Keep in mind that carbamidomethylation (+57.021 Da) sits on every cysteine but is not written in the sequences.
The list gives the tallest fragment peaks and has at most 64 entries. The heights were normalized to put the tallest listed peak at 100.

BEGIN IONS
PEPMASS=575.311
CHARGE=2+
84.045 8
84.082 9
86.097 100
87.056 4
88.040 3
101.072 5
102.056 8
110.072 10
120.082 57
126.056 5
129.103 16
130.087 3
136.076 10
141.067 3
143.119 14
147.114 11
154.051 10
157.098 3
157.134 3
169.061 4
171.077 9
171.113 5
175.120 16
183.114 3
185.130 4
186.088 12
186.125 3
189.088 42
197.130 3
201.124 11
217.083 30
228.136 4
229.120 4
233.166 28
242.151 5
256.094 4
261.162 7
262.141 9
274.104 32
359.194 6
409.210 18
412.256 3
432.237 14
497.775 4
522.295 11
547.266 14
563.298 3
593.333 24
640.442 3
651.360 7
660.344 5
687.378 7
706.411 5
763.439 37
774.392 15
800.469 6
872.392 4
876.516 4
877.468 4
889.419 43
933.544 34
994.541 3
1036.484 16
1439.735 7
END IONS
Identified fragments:
ion	m/z
y1 +K	147.114
y2 +D	262.141
y3 +F	409.210
y4 +L	522.295
y5 +A	593.333
y6 +I	706.411
y7 +G	763.439
y8 +L	876.516
y9 +G	933.544
b2 +SE	217.083
b3 +G	274.104
y1-H2O	129.103
y1-NH3	130.087
b3-H2O	256.094
a2	189.088
internal-GL-CO	143.119
internal-IA-CO	157.134
internal-GL	171.113
internal-IA	185.130
internal-GLG	228.136
internal-LF-CO	233.166
internal-GIA	242.151
internal-LF	261.162
imm. E-H2O	84.045
imm. K-NH3	84.082
imm. L/I	86.097
imm. D	88.040
imm. E	102.056
imm. F	120.082
Match: SEGLGIALFDK
Estimated confidence: 0.99
Not ruled out: nothing close
PTMs: none | Theoretical neutral mass: 1148.6077 Da | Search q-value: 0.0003 | Stretches of unproven order: S1-E2

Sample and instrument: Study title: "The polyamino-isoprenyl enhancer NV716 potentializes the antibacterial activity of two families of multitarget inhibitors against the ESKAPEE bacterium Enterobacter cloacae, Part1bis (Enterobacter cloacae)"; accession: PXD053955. Source species: Enterobacter cloacae. The sample: strain: ATCC 23355; material: cell lysate; extract: streptavidin enrichment of click-labelled proteins. enzyme=trypsin. The spectra were recorded on Q Exactive Plus. Charge deconvolution was applied to those fragments whose charge was readable.